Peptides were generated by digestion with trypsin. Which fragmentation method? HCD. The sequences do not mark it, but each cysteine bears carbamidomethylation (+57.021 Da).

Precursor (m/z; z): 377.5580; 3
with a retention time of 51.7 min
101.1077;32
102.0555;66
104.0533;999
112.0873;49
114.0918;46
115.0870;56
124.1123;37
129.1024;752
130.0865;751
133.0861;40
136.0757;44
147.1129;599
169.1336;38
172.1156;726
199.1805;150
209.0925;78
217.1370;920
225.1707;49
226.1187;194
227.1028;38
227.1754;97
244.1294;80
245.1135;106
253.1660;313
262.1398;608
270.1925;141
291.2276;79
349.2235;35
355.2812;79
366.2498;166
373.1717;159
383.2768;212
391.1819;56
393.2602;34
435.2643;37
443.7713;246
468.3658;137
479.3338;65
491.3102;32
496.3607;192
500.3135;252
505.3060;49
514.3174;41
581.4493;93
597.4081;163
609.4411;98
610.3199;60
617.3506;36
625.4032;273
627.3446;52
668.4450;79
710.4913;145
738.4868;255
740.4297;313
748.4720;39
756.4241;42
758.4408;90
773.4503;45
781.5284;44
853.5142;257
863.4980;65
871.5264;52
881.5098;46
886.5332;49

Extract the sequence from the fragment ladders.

The precursor has m/z 377.5580 and charge 3+, which gives a neutral mass of 1129.652 Da.

y series, C-terminal end first, starting from the mass of water plus a proton (19.018):
y1 147.1129: +128.0951 = K
y2 262.1398: +115.0269 = D
y3 391.1819: +129.0421 = E
y5 617.3506: +226.1687 = maybe L/I + L/I
y6 773.4503: +156.0997 = R
y7 886.5332: +113.0829 = L/I
From the last y ion to the whole peptide (MH+): 244.13 = tentatively F + P, or L/I + M, order unknown

That gives [244.13 Da]LR[226.1687 Da]EDK; these steps do not settle the rest. Mass does not tell L from I, so L stands for either.

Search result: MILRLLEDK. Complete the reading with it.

- MI: calculated 244.125, observed 244.13
- LL: calculated 226.168, observed 226.1687
Calculated mass 1129.653 Da; observed 1129.652 Da.

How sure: confident
Assigned peaks: 101.1077 Imm-K; 102.0555 Imm-E; 104.0533 Imm-M; 112.0873 Imm-R-NH3; 129.1024 y1-H2O+; 130.0865 y1-NH3+; 147.1129 y1+; 199.1805 internal IL-CO; 217.1370 a2+; 227.1754 internal IL; 244.1294 y2-H2O+; 245.1135 y2-NH3+; 262.1398 y2+; 270.1925 internal LR; 373.1717 y3-H2O+; 383.2768 internal ILR; 391.1819 y3+; 435.2643 b7++; 443.7713 y7++; 491.3102 y8-H2O++; 496.3607 internal ILRL; 500.3135 y8++; 514.3174 b4+; 617.3506 y5+; 756.4241 y6-NH3+; 773.4503 y6+; 886.5332 y7+